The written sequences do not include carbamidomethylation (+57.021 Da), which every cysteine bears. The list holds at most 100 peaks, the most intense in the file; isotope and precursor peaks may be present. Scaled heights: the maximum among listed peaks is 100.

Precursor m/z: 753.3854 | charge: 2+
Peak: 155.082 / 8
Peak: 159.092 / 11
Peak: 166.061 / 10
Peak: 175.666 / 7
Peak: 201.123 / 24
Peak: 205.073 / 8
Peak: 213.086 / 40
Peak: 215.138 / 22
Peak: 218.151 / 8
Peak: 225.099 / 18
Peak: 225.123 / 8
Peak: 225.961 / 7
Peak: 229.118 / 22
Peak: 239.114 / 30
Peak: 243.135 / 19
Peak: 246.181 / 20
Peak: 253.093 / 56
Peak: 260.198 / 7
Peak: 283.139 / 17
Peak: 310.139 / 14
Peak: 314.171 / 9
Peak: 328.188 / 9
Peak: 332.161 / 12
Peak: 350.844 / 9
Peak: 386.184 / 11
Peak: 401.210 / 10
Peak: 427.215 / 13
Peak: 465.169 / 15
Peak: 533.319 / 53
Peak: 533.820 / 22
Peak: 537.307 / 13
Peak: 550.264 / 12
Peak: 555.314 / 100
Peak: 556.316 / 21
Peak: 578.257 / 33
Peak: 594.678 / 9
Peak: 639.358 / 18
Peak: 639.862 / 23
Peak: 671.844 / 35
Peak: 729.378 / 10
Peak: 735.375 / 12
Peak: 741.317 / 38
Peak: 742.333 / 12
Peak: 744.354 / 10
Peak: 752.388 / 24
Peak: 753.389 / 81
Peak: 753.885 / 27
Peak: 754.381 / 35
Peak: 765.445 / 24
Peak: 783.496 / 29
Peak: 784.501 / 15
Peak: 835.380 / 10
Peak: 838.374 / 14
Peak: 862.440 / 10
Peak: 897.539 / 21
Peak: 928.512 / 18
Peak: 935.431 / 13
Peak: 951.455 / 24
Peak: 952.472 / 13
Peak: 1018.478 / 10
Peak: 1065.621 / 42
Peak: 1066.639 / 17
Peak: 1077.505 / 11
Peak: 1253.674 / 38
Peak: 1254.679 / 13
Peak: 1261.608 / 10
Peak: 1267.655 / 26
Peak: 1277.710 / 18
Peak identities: 225.099 a2 | 246.181 y2 | 253.093 b2 | 310.139 internal-PPD | 465.169 b4 | 537.307 y5-H2O | 550.264 a5 | 555.314 y5 | 556.316 y5+i | 578.257 b5 | 741.317 b6 | 753.389 prec²⁺ | 753.885 prec²⁺+i | 754.381 prec²⁺+2i | 765.445 y7 | 838.374 b7 | 928.512 y8 | 951.455 b8 | 1253.674 y11 | 1254.679 y11+i
What it could be:
#1 [+27.9949]-SHPDIYPIPPDVK	80%
Precursor neutral mass: 1504.756 Da

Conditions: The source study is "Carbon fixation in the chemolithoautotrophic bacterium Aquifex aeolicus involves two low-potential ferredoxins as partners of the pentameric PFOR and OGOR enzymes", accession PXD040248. The specimen is from Aquifex aeolicus. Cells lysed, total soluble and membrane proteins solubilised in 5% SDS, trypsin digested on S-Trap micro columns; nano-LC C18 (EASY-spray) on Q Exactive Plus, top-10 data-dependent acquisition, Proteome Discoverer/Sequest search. Recorded for this sample: strain: VF5; material: cells; medium: SME mineral medium with thiosulfate under H2/CO2; time: late exponential phase; extract: total protein extract (5% SDS), S-Trap digestion. Enzymatic digestion was performed using trypsin. Fragmentation = HCD.